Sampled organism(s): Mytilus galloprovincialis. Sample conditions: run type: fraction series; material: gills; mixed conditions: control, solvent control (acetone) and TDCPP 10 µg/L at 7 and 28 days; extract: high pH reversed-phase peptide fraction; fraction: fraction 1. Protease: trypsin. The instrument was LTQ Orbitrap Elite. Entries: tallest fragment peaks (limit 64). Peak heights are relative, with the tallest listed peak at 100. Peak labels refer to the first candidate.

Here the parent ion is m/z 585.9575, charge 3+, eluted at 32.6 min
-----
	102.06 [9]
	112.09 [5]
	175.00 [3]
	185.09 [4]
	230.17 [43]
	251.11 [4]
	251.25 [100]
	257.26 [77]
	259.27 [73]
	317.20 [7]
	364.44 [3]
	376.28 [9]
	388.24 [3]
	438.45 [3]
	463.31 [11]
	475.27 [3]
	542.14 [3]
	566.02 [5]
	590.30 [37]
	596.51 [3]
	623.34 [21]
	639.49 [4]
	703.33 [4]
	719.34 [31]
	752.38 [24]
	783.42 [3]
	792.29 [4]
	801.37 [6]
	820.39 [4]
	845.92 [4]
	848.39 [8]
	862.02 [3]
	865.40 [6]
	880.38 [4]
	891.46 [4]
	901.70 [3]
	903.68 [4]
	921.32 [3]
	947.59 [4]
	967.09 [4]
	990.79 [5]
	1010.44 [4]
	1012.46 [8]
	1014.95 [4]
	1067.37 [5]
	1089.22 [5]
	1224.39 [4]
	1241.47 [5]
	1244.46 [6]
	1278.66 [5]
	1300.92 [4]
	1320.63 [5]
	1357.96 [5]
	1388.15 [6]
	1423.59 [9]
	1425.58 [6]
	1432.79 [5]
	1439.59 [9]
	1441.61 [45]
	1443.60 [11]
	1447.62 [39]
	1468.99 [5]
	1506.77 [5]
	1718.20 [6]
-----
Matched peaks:
- Imm-E, 102.06
- Imm-R-NH3, 112.09
- intact tag, 230.17
- b(1), 317.20
- y(1), 376.28
- b(2), 388.24
- y(2), 463.31
- b(3), 475.27
- b(4), 590.30
- y(3), 623.34
- b(5), 719.34
- y(4), 752.38
- a(6), 820.39
- b(6), 848.39
- y(5)-NH3, 891.46
Call: (+229.16)-SASDEEREC(+57.02)SK(+229.16)
Certainty: 99%
Mods: a TMT 6/10/11-plex tag on the N-terminus, carbamidomethylation on C9 and a TMT 6/10/11-plex tag on K11
Monoisotopic mass: 1754.8511 Da